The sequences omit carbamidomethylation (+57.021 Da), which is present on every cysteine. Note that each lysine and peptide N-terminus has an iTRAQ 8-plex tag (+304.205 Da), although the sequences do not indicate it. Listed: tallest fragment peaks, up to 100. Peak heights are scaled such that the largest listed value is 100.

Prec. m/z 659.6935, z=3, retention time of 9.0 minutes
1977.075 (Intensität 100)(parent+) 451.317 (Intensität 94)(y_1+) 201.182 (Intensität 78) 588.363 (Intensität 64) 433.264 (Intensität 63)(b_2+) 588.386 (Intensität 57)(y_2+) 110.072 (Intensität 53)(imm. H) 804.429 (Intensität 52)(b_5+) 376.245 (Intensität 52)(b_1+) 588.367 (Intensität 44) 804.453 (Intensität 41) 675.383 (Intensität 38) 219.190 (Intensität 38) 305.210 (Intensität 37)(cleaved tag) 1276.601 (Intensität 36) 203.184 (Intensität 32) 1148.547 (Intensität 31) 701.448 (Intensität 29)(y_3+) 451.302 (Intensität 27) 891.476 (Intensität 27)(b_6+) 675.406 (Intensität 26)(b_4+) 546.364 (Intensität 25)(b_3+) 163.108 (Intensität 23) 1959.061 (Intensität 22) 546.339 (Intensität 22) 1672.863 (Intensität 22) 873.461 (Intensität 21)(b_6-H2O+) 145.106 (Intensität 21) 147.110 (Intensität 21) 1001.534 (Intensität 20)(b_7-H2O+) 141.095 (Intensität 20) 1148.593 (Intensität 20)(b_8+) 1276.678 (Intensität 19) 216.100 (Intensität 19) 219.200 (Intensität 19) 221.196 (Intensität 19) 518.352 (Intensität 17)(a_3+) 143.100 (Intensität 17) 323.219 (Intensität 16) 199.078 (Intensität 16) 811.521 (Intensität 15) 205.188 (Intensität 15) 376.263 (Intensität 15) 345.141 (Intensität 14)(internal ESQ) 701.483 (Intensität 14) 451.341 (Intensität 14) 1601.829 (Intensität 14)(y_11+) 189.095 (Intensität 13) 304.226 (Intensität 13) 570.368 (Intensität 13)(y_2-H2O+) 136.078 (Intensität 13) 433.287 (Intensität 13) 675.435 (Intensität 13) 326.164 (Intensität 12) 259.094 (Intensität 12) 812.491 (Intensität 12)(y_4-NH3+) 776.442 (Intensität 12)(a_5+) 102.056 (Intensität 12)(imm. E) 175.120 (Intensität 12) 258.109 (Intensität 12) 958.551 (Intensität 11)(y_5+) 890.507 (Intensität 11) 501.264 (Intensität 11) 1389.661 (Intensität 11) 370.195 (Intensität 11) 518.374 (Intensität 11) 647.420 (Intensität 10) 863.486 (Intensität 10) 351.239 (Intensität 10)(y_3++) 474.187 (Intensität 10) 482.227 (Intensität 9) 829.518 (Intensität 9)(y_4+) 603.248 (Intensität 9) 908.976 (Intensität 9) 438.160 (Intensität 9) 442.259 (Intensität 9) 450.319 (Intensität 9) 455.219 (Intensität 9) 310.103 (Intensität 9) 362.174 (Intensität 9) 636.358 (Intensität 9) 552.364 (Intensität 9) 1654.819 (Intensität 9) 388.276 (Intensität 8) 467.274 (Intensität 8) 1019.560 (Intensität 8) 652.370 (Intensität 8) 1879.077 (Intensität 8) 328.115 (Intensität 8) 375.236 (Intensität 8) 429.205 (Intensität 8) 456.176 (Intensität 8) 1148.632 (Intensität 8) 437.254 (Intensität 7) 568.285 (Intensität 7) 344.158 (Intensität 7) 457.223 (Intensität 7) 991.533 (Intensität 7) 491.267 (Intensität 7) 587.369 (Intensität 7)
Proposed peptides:
  AGLEESQEQIHK (prob. 99%)
Modifications: only the fixed ones; Molecular formula: C71[13C]14H141N23[15N]2O28; Theoretical neutral mass: 1976.0788 Da; Precursor error: -10.2 ppm; Share of listed intensity explained: 40%; Protein's organism: Arachis hypogaea; Observed mass: 1976.059 Da; Residues the ladder does not order: none

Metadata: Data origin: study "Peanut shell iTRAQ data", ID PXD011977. Organism: Arachis hypogaea. Enzymatic digestion was performed using trypsin. Mass spectrometer: TripleTOF 5600.